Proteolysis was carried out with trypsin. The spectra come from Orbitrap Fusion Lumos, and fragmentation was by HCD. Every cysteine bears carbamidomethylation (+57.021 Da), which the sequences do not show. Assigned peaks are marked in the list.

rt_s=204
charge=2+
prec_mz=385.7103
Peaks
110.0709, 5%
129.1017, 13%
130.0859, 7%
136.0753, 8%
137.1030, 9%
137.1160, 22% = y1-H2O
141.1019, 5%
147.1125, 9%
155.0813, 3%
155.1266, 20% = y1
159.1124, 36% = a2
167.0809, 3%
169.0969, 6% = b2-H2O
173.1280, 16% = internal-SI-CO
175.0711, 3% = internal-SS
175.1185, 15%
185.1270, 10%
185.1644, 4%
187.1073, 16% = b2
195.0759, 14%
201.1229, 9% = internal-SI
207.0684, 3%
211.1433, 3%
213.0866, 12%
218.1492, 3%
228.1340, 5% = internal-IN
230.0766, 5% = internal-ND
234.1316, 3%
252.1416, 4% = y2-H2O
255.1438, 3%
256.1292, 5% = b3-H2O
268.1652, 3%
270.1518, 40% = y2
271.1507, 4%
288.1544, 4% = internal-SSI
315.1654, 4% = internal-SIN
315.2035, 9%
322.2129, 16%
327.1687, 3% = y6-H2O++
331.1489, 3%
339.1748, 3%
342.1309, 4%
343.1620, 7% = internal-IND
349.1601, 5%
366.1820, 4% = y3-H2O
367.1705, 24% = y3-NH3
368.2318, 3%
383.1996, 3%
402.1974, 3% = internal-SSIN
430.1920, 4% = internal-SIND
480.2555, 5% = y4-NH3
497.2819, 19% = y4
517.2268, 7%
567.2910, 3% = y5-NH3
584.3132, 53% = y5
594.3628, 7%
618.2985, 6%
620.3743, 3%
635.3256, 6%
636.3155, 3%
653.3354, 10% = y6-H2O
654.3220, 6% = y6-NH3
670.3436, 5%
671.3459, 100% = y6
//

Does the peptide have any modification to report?
Yes, this peptide has a heavy SILAC label on K7.

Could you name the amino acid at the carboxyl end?
Lysine (K)

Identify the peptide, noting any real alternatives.
  VSSINDK(+8) (high)

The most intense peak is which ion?
Peak m/z 671.3459 -> y6: the last 6 residues (SSINDK), charge 1+.

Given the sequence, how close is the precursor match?
Theoretical m/z = 385.7103, thus error = -0.1 ppm.

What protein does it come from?
Unconventional myosin-Ic (MYO1C, O00159), residues 275 to 281.

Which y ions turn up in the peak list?
y1, y2, y4, y5 and y6.